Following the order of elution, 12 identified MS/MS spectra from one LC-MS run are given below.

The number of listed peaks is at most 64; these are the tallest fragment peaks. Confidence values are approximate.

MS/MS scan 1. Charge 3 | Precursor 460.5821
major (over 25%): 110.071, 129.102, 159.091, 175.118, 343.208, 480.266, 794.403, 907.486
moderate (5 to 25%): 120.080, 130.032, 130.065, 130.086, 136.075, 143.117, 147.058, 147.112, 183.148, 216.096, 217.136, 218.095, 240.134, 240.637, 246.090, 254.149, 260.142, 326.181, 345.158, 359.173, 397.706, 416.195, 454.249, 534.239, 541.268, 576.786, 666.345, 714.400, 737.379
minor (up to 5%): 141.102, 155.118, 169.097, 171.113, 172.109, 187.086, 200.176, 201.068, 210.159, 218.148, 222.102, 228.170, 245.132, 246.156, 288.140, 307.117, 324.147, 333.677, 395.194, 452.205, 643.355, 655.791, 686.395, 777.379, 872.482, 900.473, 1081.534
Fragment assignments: 110.071 [imm(H)], 141.102 [b3-H2O 2+], 143.117 [internal-VA-CO], 159.091 [imm(W)], 169.097 [internal-PA], 171.113 [internal-VA], 172.109 [y3 2+], 175.118 [y1], 200.176 [a2], 210.159 [b2-H2O], 218.095 [internal-AC[+71.0371]-CO], 228.170 [b2], 240.637 [y4 2+], 246.090 [internal-AC[+71.0371]], 246.156 [y2], 324.147 [internal-WH], 326.181 [y3-NH3], 333.677 [y5 2+], 343.208 [y3], 345.158 [internal-VAC[+71.0371]], 359.173 [internal-AC[+71.0371]I], 397.706 [y7 2+], 416.195 [internal-AC[+71.0371]IG], 452.205 [internal-GAWH], 454.249 [y8 2+], 480.266 [y4], 541.268 [y9 2+], 576.786 [y10 2+], 643.355 [b6], 666.345 [y5], 686.395 [a7], 714.400 [b7], 737.379 [y6], 777.379 [y7-NH3], 794.403 [y7], 872.482 [a8], 900.473 [b8], 907.486 [y8], 1081.534 [y9]
Interpretation: KVAC[+71.0371]IGAWHPAR [good]
Neutral mass: 1378.724 Da

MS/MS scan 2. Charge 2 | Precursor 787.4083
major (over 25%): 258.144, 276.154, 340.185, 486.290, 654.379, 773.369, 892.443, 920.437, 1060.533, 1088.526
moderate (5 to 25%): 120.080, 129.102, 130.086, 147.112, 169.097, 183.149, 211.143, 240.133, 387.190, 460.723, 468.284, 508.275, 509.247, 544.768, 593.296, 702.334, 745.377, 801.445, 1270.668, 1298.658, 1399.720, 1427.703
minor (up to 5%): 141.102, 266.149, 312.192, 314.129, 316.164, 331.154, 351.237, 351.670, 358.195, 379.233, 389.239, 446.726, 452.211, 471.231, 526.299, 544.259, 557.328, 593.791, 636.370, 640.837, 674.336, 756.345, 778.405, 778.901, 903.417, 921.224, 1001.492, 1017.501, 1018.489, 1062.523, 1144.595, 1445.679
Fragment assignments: 120.080 [imm(F)], 129.102 [y1-H2O], 130.086 [y1-NH3], 141.102 [internal-PA-CO], 147.112 [y1], 169.097 [internal-PA], 183.149 [internal-PI-CO], 211.143 [internal-PI], 258.144 [y2-H2O], 266.149 [internal-PAP], 276.154 [y2], 314.129 [b2-NH3], 316.164 [internal-AFP], 331.154 [b2], 340.185 [internal-PIE], 379.233 [internal-PAPI], 387.190 [b7 2+], 389.239 [y3], 452.211 [b8-NH3 2+], 460.723 [b8 2+], 468.284 [y4-H2O], 486.290 [y4], 508.275 [internal-PAPIE], 509.247 [b9 2+], 544.259 [b4], 544.768 [b10 2+], 557.328 [y5], 593.296 [b11 2+], 636.370 [y6-H2O], 640.837 [b12-H2O 2+], 654.379 [y6], 674.336 [a6], 702.334 [b6], 745.377 [a7], 756.345 [b7-NH3], 773.369 [b7], 778.405 [precursor-H2O 2+], 778.901 [precursor-NH3 2+], 801.445 [y7], 892.443 [a8], 903.417 [b8-NH3], 920.437 [b8], 1017.501 [b9], 1060.533 [a10], 1088.526 [b10], 1144.595 [y11], 1270.668 [a12], 1298.658 [b12], 1427.703 [b13]
Interpretation: C[+71.0371]RVNSAAFPAPIEK [good]
Neutral mass: 1572.802 Da

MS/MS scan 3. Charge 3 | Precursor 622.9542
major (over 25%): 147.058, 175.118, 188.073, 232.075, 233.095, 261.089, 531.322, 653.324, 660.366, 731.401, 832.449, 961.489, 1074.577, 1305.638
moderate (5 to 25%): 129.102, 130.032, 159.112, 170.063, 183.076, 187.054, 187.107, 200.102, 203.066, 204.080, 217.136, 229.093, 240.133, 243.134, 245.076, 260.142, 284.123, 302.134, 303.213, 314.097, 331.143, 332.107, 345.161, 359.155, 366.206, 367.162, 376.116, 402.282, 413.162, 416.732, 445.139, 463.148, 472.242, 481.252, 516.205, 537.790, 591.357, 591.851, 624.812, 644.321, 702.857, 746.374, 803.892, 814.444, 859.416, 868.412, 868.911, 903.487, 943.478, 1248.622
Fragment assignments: 159.112 [internal-SV-CO], 175.118 [y1], 187.107 [internal-SV], 203.066 [internal-DS], 204.080 [internal-GC[+71.0371]-CO], 232.075 [internal-GC[+71.0371]], 233.095 [a2], 243.134 [internal-LE], 245.076 [internal-ED], 261.089 [b2], 284.123 [internal-DSV-H2O], 302.134 [internal-DSV], 303.213 [y2], 314.097 [internal-EDS-H2O], 331.143 [internal-VGC[+71.0371]], 332.107 [internal-EDS], 359.155 [internal-DSVG], 366.206 [y6 2+], 376.116 [b3], 402.282 [y3], 416.732 [y7 2+], 445.139 [b4-H2O], 463.148 [b4], 472.242 [y8-H2O 2+], 481.252 [y8 2+], 531.322 [y4], 537.790 [y9 2+], 624.812 [y10 2+], 644.321 [y11-H2O 2+], 653.324 [y11 2+], 660.366 [y5], 702.857 [y12 2+], 731.401 [y6], 746.374 [y13 2+], 803.892 [y14 2+], 814.444 [y7-H2O], 832.449 [y7], 868.412 [y15 2+], 868.911 [y15 2+ isotope], 943.478 [y8-H2O], 961.489 [y8], 1074.577 [y9], 1248.622 [y10], 1305.638 [y11]
Interpretation: MEDSVGC[+71.0371]LETAEEVKR [good]
Neutral mass: 1865.841 Da

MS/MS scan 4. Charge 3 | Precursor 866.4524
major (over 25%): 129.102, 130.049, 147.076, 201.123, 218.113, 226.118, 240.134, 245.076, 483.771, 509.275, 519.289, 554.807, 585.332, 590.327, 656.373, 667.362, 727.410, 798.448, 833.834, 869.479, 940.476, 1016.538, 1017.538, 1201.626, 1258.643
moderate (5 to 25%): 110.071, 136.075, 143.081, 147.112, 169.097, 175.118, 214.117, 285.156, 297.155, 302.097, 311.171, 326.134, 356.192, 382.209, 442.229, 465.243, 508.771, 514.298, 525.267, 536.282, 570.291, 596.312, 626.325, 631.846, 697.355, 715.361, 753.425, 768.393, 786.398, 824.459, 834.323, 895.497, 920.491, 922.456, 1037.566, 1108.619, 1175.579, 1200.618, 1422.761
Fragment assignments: 130.049 [y1-NH3], 147.076 [y1], 214.117 [internal-AAA], 218.113 [y2], 240.134 [internal-AAP], 285.156 [internal-AAAA], 311.171 [internal-AAAP], 382.209 [internal-PAAAA], 442.229 [internal-PTTAA], 483.771 [b12 2+], 514.298 [b6], 519.289 [b13 2+], 554.807 [b14 2+], 585.332 [b7], 590.327 [b15 2+], 656.373 [b8], 667.362 [b17-H2O 2+], 727.410 [b9], 798.448 [b10], 869.479 [b11], 1037.566 [b13], 1108.619 [b14], 1175.579 [y13], 1422.761 [b18]
Interpretation: TKAAAAAAAAAPAAAATAPTTAATTAATAAQ [good]
Modified residues: none | Error: -4.0 ppm | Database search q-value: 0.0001 | Neutral mass: 2596.335 Da | Stretches of unproven order: T1-A6, A16-A18, P19-A29

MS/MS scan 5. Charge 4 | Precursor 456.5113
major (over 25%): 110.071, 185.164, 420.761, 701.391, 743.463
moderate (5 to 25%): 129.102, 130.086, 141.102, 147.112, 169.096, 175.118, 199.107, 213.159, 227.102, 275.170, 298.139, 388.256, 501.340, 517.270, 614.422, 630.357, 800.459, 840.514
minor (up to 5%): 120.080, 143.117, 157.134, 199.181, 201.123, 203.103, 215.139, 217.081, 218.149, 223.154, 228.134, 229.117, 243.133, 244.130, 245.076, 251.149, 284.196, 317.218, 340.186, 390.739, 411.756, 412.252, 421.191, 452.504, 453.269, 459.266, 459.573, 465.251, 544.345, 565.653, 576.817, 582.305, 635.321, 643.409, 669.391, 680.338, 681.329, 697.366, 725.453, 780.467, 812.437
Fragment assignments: 110.071 [imm(H)], 129.102 [y1-H2O], 130.086 [y1-NH3], 147.112 [y1], 227.102 [b2-NH3], 244.130 [b2], 317.218 [y3], 390.739 [y7 2+], 459.266 [y8 2+], 465.251 [b12 3+], 544.345 [y5], 565.653 [y15 3+], 582.305 [b10-NH3 2+], 643.409 [y6], 669.391 [y12 2+], 680.338 [b6], 697.366 [b12 2+], 780.467 [y7]
Interpretation: KDEIGHILHHVNIGLK [firm]
Modified residues: none | Error: -2.9 ppm | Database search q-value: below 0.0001 | Neutral mass: 1822.016 Da | Stretches of unproven order: E3-I4, G5-H6, G14-L15
Probable second peptide in the scan: APELLLGAK, charge 2, m/z 456.28; its peaks: 169.096 [b2], 218.149 [y2], 275.170 [y3], 298.139 [b3], 388.256 [y4], 501.340 [y5], 614.422 [y6], 743.463 [y7], 840.514 [y8]

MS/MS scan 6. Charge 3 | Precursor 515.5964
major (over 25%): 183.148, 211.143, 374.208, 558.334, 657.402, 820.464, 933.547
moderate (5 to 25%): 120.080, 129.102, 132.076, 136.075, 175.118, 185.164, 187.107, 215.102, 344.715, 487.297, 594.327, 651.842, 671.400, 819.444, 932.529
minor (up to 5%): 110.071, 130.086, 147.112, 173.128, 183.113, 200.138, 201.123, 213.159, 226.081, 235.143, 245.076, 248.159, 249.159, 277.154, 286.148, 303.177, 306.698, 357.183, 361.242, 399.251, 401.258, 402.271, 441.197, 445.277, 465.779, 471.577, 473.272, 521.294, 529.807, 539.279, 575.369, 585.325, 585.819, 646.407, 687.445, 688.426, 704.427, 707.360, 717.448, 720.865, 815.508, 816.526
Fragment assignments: 120.080 [imm(F)], 175.118 [y1], 226.081 [b2-NH3], 344.715 [y5 2+], 401.258 [y6 2+], 465.779 [y7 2+], 521.294 [y8-NH3 2+], 529.807 [y8 2+], 585.325 [y9-H2O 2+], 585.819 [y9-NH3 2+], 594.327 [y9 2+], 651.842 [y10 2+], 671.400 [y5-NH3], 688.426 [y5], 707.360 [y11-NH3 2+]
Interpretation: NQDEQEIPFRLR [good]
Modified residues: none | Error: -4.5 ppm | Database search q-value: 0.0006 | Neutral mass: 1543.767 Da | Stretches of unproven order: N1-Q2, P8-L11

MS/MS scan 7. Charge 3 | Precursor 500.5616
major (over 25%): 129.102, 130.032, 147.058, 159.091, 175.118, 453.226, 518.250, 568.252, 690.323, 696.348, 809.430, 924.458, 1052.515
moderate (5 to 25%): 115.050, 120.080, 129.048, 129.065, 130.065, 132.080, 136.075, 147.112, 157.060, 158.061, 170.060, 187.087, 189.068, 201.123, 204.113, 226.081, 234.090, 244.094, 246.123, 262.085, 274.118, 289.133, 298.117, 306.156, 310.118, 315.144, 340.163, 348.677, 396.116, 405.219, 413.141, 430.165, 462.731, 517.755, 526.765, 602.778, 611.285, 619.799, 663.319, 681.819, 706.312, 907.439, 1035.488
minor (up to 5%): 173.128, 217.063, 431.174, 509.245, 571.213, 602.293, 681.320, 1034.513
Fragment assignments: 120.080 [imm(F)], 147.058 [a1], 159.091 [imm(W)], 175.118 [y1], 234.090 [a2], 244.094 [internal-QD], 246.123 [internal-SW-CO], 262.085 [b2], 274.118 [internal-SW], 289.133 [y2-NH3], 306.156 [y2], 315.144 [internal-WQ], 340.163 [y5-NH3 2+], 348.677 [y5 2+], 405.219 [y6 2+], 453.226 [y3], 462.731 [y7 2+], 517.755 [y8-H2O 2+], 518.250 [y8-NH3 2+], 526.765 [y8 2+], 568.252 [y4], 611.285 [y9-NH3 2+], 619.799 [y9 2+], 663.319 [y10 2+], 696.348 [y5], 809.430 [y6], 907.439 [y7-NH3], 924.458 [y7], 1034.513 [y8-H2O], 1035.488 [y8-NH3], 1052.515 [y8]
Interpretation: C[+71.0371]SWQDLKDFMR [good]
Neutral mass: 1498.663 Da

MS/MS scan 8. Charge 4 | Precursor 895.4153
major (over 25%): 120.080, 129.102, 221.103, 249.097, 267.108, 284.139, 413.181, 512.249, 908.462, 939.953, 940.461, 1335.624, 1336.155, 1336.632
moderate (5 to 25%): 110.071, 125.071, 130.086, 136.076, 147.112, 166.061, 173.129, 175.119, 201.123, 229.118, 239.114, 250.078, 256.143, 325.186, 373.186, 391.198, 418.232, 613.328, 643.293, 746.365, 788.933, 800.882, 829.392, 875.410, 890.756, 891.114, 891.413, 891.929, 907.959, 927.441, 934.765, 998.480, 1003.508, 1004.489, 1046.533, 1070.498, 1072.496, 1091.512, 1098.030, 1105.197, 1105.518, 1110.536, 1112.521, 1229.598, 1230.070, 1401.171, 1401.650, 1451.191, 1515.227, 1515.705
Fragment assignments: 110.071 [imm(H)], 120.080 [imm(F)], 129.102 [y1-H2O], 130.086 [y1-NH3], 136.076 [imm(Y)], 147.112 [y1], 239.114 [a2], 249.097 [b2-H2O], 267.108 [b2], 413.181 [internal-PWE], 418.232 [y4], 512.249 [internal-PWEV], 643.293 [internal-PWEVM], 746.365 [y7], 800.882 [y14 2+], 875.410 [y8], 890.756 [y22 3+], 927.441 [y16-H2O 2+], 1003.508 [y9], 1072.496 [y26 3+], 1091.512 [y18 2+], 1229.598 [y20 2+], 1335.624 [y22 2+], 1401.171 [y23 2+], 1515.227 [y25 2+]
Interpretation: EHPWEVMPDLYFYRDPEEIEKEEQAAAEK [good]
Modified residues: none | Error: -0.7 ppm | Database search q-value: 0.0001 | Neutral mass: 3577.632 Da | Stretches of unproven order: E1-H2, E5-V6, P8-D9, L10-Y11, F12-D15, P16-E20, E23-A25, A26-E28

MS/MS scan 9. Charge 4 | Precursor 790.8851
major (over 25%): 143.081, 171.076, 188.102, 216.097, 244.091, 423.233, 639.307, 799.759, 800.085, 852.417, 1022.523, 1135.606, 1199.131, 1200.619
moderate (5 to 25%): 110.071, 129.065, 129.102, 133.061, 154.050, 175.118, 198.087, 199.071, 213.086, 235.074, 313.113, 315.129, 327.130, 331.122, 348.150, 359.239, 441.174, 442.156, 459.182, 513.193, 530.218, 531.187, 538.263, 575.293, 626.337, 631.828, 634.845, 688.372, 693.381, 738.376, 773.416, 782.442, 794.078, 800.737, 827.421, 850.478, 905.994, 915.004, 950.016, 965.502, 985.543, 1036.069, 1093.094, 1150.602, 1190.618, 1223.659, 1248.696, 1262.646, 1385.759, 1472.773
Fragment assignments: 110.071 [imm(H)], 143.081 [internal-AA], 175.118 [y1], 188.102 [a2], 198.087 [b2-H2O], 199.071 [b2-NH3], 213.086 [internal-PD], 216.097 [b2], 235.074 [internal-SM(ox)], 244.091 [internal-DQ], 313.113 [b3-H2O], 315.129 [internal-DQA], 327.130 [internal-PDN], 331.122 [b3], 423.233 [y3], 441.174 [b4-H2O], 442.156 [b4-NH3], 459.182 [b4], 513.193 [b5-NH3], 530.218 [b5], 538.263 [y4], 639.307 [y5], 693.381 [y12 2+], 738.376 [y6], 799.759 [y22 3+], 850.478 [y15 2+], 852.417 [y7], 905.994 [y16-NH3 2+], 950.016 [y17 2+], 965.502 [y8], 985.543 [y18 2+], 1022.523 [y9], 1036.069 [y19 2+], 1093.094 [y20 2+], 1135.606 [y10], 1150.602 [y21 2+], 1190.618 [y22-NH3 2+], 1199.131 [y22 2+], 1248.696 [y11], 1385.759 [y12], 1472.773 [y13]
Interpretation: NTDQASM(ox)PDNTAAQKVSHLLGINVTDFTR [firm]
Modified residues: oxidation on M7 | Error: -4.5 ppm | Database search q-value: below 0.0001 | Neutral mass: 3159.511 Da | Stretches of unproven order: N1-T2, S6-M7, A13-Q14, K15-V16, F27-T28

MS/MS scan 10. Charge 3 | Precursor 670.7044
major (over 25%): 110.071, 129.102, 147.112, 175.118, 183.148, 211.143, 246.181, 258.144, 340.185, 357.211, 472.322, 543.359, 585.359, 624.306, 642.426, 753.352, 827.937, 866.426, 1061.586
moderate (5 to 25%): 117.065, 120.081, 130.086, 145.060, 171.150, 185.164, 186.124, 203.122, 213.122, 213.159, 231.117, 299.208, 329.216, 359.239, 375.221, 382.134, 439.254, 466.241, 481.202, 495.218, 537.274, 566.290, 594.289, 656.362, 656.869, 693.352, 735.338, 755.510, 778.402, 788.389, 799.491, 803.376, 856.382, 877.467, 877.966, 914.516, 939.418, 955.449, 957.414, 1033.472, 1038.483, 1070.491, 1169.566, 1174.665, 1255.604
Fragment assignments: 175.118 [y1], 186.124 [b2], 299.208 [b3], 359.239 [y3], 472.322 [y4], 543.359 [y5], 642.426 [y6], 755.510 [y7], 1255.604 [b11]
Interpretation: GKLPIVNDC[+71.0371]DELVAIIAR [good]
Neutral mass: 2009.091 Da
Probable second peptide in the scan: MVTKNDVMNLLESAGFSR, charge 3, m/z 671.33; its peaks: 231.117 [b2], 466.241 [y4], 537.274 [y5], 624.306 [y6], 753.352 [y7], 788.389 [b7], 1033.472 [b9]

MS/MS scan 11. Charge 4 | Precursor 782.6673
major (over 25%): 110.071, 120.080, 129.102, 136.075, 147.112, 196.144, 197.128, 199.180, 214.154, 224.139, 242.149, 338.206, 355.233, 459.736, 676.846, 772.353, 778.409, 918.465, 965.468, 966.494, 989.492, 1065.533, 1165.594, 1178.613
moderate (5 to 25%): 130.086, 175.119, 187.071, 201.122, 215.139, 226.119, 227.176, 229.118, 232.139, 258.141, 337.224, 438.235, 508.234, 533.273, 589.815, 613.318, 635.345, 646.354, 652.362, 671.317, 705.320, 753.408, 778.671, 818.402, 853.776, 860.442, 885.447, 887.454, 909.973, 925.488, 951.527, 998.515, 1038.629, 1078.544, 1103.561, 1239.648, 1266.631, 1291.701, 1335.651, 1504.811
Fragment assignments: 110.071 [imm(H)], 120.080 [imm(F)], 129.102 [y1-H2O], 130.086 [y1-NH3], 136.075 [imm(Y)], 147.112 [y1], 187.071 [internal-AD], 197.128 [internal-LT-H2O], 199.180 [internal-LL-CO], 214.154 [a2], 215.139 [internal-LT], 224.139 [b2-H2O], 227.176 [internal-LL], 242.149 [b2], 258.141 [y2-NH3], 337.224 [b3-H2O], 338.206 [b3-NH3], 355.233 [b3], 438.235 [y3], 459.736 [y7 2+], 533.273 [y8 2+], 589.815 [y9 2+], 635.345 [y5-NH3], 646.354 [y10 2+], 652.362 [y5], 753.408 [y19 3+], 778.409 [precursor-NH3 4+], 853.776 [y22 3+], 860.442 [b16-H2O 2+], 887.454 [y23 3+], 909.973 [b17-H2O 2+], 918.465 [y7], 1065.533 [y8], 1178.613 [y9], 1291.701 [y10], 1504.811 [y13]
Interpretation: QLLLTADDRVNPC[+71.0371]IGGVILFHETLYQK [good]
Neutral mass: 3126.640 Da

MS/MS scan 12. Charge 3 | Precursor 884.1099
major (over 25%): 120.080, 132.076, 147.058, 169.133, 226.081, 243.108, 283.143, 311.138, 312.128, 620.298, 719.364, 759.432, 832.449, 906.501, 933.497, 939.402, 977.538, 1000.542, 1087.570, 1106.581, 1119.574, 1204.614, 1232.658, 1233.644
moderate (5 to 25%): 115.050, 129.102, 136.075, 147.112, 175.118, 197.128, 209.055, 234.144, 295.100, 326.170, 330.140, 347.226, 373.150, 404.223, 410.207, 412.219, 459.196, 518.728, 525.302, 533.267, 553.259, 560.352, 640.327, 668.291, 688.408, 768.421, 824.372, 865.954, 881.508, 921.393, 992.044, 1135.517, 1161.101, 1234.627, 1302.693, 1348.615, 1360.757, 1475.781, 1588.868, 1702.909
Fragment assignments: 120.080 [imm(F)], 175.118 [y1], 226.081 [b2-NH3], 243.108 [b2], 312.128 [b3-H2O], 330.140 [b3], 373.150 [internal-C[+71.0371]PT], 404.223 [y3], 412.219 [internal-PTVN], 459.196 [b4-H2O], 525.302 [internal-PTVNL], 533.267 [y4], 620.298 [y5], 640.327 [internal-PTVNLD], 719.364 [y6], 832.449 [y7], 933.497 [y8], 1000.542 [y17 2+], 1087.570 [y18 2+], 1119.574 [y9], 1161.101 [y19 2+], 1204.614 [y20 2+], 1232.658 [y10], 1360.757 [y11], 1475.781 [y12], 1588.868 [y13], 1702.909 [y14]
Interpretation: NQSFC[+71.0371]PTVNLDKLWTLVSEQTR [good]
Neutral mass: 2649.308 Da
Probable second peptide in the scan: FYVPPTQEDGVDPVEAFAQNVLSK, charge 3, m/z 884.10; its peaks: 147.112 [y1], 234.144 [y2], 311.138 [b2], 347.226 [y3], 410.207 [b3], 759.432 [y7], 906.501 [y8], 977.538 [y9], 1106.581 [y10]

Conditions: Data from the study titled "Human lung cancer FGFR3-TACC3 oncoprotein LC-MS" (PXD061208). The sample was sourced from Homo sapiens. The sample: strain: A549; material: cell lysate immunoprecipitate; genotype: FGFR3 overexpression; extract: anti-FLAG immunoprecipitation. Enzyme: trypsin. Fragmentation was carried out by HCD, with Orbitrap Exploris 480 as the instrument.